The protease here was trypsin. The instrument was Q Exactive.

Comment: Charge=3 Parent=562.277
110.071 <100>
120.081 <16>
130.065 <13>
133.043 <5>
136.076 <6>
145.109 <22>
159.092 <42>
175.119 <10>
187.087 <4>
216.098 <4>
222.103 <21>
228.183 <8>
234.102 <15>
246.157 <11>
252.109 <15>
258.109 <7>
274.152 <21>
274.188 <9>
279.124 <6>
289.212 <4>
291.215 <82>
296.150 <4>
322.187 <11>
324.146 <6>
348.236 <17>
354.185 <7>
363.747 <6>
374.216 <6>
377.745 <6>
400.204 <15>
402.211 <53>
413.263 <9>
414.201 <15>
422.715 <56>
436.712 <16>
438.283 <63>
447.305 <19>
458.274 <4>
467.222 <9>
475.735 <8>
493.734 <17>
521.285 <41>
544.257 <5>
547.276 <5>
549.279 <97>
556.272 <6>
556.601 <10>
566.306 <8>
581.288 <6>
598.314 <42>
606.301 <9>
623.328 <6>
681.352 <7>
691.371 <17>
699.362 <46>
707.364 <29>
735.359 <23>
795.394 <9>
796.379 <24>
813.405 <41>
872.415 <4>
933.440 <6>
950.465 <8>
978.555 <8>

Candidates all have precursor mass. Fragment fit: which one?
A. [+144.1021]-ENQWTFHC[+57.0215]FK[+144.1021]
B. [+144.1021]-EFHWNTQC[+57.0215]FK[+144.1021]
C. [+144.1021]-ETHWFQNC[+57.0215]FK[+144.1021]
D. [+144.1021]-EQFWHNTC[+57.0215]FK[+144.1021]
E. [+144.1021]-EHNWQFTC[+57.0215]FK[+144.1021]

D.

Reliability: 99%
Explained peaks: y1 = 291.22, y2 = 438.28, y3 = 598.31, y4 = 699.36, y5 = 813.41, y6 = 950.47, y6(2+) = 475.74, b1 = 274.15, b2 = 402.21, b3 = 549.28, b4 = 735.36, b5 = 872.42, b5(2+) = 436.71, b6(2+) = 493.73, b7(2+) = 544.26, y1-NH3 = 274.19, y3-NH3 = 581.29, y4-H2O = 681.35, y5-H2O = 795.39, y5-NH3 = 796.38, y6-NH3 = 933.44, y6-NH3(2+) = 467.22, a1 = 246.16, a2 = 374.22, a3 = 521.29, a4 = 707.36, prec-H2O(3+) = 556.27, prec-NH3(3+) = 556.60, internal NT = 216.10, internal HN = 252.11, internal WH-CO = 296.15, internal WH = 324.15, immonium H = 110.07, immonium F = 120.08, immonium C(cam) = 133.04, immonium W = 159.09, tag ion = 145.11